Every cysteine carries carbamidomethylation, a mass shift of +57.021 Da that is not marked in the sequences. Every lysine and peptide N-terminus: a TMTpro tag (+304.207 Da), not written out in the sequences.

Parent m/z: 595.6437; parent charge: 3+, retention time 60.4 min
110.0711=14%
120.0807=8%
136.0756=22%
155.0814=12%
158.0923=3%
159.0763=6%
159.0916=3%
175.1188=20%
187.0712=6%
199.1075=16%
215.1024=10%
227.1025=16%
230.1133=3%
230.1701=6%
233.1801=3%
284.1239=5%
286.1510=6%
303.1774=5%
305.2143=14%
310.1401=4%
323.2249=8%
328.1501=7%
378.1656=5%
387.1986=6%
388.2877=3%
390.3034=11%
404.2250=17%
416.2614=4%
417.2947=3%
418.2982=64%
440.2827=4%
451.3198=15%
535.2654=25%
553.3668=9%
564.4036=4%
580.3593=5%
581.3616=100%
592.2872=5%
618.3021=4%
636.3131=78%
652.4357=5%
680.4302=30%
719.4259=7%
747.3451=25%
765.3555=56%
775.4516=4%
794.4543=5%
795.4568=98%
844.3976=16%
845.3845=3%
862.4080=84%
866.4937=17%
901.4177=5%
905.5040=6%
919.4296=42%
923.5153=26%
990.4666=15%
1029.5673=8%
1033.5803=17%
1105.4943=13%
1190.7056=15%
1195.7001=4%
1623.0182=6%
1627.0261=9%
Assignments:
b2: 581.3616
b4: 795.4568
y7: 862.4080
y5: 636.3131
b1: 418.2982
y6: 765.3555
y8: 919.4296
b3: 680.4302
b6: 923.5153
y6-H2O: 747.3451
y4: 535.2654
immonium Y: 136.0756
y1: 175.1188
y3: 404.2250
b5: 866.4937
int(PE): 227.1025
int(PE-CO): 199.1075
y7-H2O: 844.3976
y9: 990.4666
cleaved tag: 305.2143
y10: 1105.4943
int(GP): 155.0814
a1: 390.3034
int(VD): 215.1024
a2: 553.3668
int(PET): 328.1501
b6-H2O: 905.5040
int(DA-CO): 159.0763
y2-NH3: 286.1510
y3-NH3: 387.1986
int(DA): 187.0712
y2: 303.1774
int(YVD): 378.1656
int(GPE): 284.1239
a3: 652.4357
y8-H2O: 901.4177
y5-H2O: 618.3021
int(PET-H2O): 310.1401
y7-NH3: 845.3845
int(TQ): 230.1133
y1-NH3: 158.0923
Sequence: LYVDAGPETMTQR, almost certain
Modified residues: only the fixed ones
Molecular formula: C71[13C]7H126N18[15N]2O25S
Calculated mass: 1783.9099 Da
Precursor mass error: -0.4 ppm
Intensity explained: 85%
Precursor neutral mass: 1783.909 Da
Peptide ends: one end was not made by the enzyme

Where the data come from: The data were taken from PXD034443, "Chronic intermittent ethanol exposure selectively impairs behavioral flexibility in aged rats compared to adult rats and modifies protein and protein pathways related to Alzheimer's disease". The sample derives from Rattus norvegicus. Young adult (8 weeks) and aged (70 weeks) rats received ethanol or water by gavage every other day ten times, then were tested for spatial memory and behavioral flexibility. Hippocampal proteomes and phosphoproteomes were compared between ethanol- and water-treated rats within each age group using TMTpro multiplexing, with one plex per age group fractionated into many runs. Sample details: material: hippocampus; time: aged (70 weeks old at start); tmt mix: ethanol gavage and water gavage rats; fraction: 23. Enzymatic digestion was performed using trypsin. MS/MS acquired on Q Exactive HF.